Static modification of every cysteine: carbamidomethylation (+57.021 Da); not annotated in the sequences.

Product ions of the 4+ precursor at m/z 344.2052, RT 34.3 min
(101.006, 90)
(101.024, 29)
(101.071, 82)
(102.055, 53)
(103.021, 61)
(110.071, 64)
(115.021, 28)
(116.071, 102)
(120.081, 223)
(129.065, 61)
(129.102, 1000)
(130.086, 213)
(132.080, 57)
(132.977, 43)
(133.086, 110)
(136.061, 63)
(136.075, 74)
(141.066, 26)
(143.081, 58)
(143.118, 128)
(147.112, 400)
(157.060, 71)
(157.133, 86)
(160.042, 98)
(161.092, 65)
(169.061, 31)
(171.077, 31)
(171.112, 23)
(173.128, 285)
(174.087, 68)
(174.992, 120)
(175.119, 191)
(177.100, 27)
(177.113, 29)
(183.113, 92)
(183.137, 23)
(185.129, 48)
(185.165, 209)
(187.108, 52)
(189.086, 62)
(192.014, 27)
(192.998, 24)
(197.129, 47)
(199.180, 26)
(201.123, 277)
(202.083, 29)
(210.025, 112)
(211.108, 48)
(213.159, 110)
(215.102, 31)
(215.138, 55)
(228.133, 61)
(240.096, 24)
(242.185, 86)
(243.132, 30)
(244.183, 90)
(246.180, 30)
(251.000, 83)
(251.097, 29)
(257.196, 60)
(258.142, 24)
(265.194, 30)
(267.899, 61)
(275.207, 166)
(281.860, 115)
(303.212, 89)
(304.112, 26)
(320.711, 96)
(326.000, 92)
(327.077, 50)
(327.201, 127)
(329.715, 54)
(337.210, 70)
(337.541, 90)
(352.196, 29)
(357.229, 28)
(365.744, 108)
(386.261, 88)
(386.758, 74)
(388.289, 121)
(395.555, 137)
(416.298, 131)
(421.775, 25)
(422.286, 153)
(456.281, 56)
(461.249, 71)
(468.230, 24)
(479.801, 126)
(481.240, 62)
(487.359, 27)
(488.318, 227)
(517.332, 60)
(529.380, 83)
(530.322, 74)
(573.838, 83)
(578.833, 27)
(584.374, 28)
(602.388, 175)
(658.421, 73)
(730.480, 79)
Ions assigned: 147.112 y1, 275.207 y2, 388.289 y3, 487.359 y4, 244.183 y4 2+, 602.388 y5, 730.480 y6, 365.744 y6 2+, 422.286 y7 2+, 281.860 y7 3+, 479.801 y8 2+, 530.322 y9 2+, 573.838 y10 2+, 228.133 b2, 129.102 y1-H2O, 130.086 y1-NH3, 257.196 y2-H2O, 584.374 y5-H2O, 357.229 y6-NH3 2+, 211.108 b2-NH3, 304.112 internal STD, 456.281 internal LKDV
Candidate peptides: {"LNSTDLKDVIKK": "99%"}
Calculated monoisotopic mass: 1372.7926 Da | Mass error: -0.6 ppm | Bonds covered: 10 of 11 | Measured neutral mass: 1372.792 Da

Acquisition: The origin of the sample is Homo sapiens. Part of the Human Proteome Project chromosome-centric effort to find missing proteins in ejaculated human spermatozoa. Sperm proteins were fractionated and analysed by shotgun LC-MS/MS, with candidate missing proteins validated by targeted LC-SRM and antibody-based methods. Experimental condition: material: ejaculated spermatozoa. Proteins were proteolysed with trypsin. MS/MS fragmentation: HCD.